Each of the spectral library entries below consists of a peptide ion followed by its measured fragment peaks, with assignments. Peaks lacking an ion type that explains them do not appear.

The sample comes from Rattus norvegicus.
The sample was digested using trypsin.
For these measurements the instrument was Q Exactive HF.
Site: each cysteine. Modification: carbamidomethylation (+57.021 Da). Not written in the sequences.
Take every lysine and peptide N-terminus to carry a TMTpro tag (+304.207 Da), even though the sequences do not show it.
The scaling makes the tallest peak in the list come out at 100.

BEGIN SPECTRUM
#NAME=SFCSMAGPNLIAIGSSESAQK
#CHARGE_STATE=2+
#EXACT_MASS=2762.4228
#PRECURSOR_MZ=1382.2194
1097.575 100 (y8), 988.454 79 (b6), 1281.697 72 (y10), 1045.476 61 (b7), 917.417 58 (b5), 1369.656 56 (b10), 1482.740 46 (b11), 1210.659 39 (y9),
1256.570 37 (b9), 451.320 37 (y1), 1553.776 33 (b12), 786.377 32 (b4), 737.447 28 (y4), 579.378 22 (y2), 699.345 20 (b3), 1394.781 20 (y11),
1666.860 19 (b13), 953.522 18 (y6), 1040.554 18 (y7), 650.415 18 (y3), 889.422 17 (a5), 1775.981 16 (y15), 392.246 15 (b1), 1341.661 14 (a10),
1718.959 13 (y14), 305.214 11 (cleaved tag), 539.314 10 (b2), 866.489 10 (y5), 899.407 10 (b5-18), 960.460 9 (a6), 1507.867 8 (y12), 1847.017 7 (y16),
671.351 6 (a3), 758.382 6 (a4), 1454.744 6 (a11), 562.351 5 (y2-17), 1228.577 4 (a9), 1263.685 4 (y10-18), 511.320 4 (a2), 768.364 4 (b4-18),
1465.714 3 (b11-17), 1080.552 3 (y8-17), 1723.884 3 (b14), 1536.750 3 (b12-17), 521.305 3 (b2-18), 1621.907 3 (y13), 1638.863 2 (a13), 1351.633 2 (b10-18)
END SPECTRUM
Posterior probability: 99%

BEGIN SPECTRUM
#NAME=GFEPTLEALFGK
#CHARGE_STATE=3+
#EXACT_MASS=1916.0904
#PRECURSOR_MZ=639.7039
818.437 100 (b5-18), 836.448 91 (b5), 508.342 86 (y2), 655.410 79 (y3), 120.081 75 (imm F), 451.320 74 (y1), 931.521 42 (b6-18), 949.532 21 (b6),
1149.612 18 (b8), 768.494 17 (y4), 305.215 16 (cleaved tag), 243.134 15 (int LE), 1078.576 14 (b7), 181.097 14 (int PT-18), 441.235 13 (int EPTL), 509.305 12 (b2),
1060.563 9 (b7-18), 839.528 8 (y5), 808.453 8 (a5), 735.399 6 (b4), 610.352 5 (a3), 199.108 5 (int PT), 171.113 5 (int PT-28), 215.139 5 (int TL),
201.087 4 (int EA)
END SPECTRUM
Posterior probability: 99%

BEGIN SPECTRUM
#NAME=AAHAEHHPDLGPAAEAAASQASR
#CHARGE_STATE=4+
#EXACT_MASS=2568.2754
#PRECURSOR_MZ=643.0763
1440.729 100 (b11), 1608.819 67 (b13), 1537.782 35 (b12), 1270.624 33 (b9), 690.353 32 (y7), 1679.856 32 (b14), 619.315 31 (y6), 1058.544 30 (b7),
761.390 27 (y8), 548.279 23 (y5), 1808.897 22 (b15), 921.486 19 (b6), 1580.825 16 (a13), 1383.708 15 (b10), 1030.550 15 (a7), 890.432 12 (y9),
110.071 12 (imm H), 1422.718 10 (b11-18), 1355.713 10 (a10), 961.469 9 (y10), 1879.935 7 (b16), 784.427 7 (b5), 175.119 6 (y1), 893.491 5 (a6),
333.188 4 (y3), 115.087 4 (int AA-28), 584.348 4 (b3), 201.087 4 (int AE), 1651.861 4 (a14), 872.420 4 (y9-18), 1032.507 3 (y11), 226.119 3 (int GPA),
447.288 3 (b2), 143.081 3 (int AA), 272.124 3 (int AAE), 1412.738 3 (a11), 169.097 3 (int PA), 262.151 3 (y2), 305.214 2 (cleaved tag), 173.092 2 (int AE-28),
155.082 2 (int GP), 141.102 2 (int PA-28), 216.098 2 (int SQ)
END SPECTRUM
Posterior probability: 99%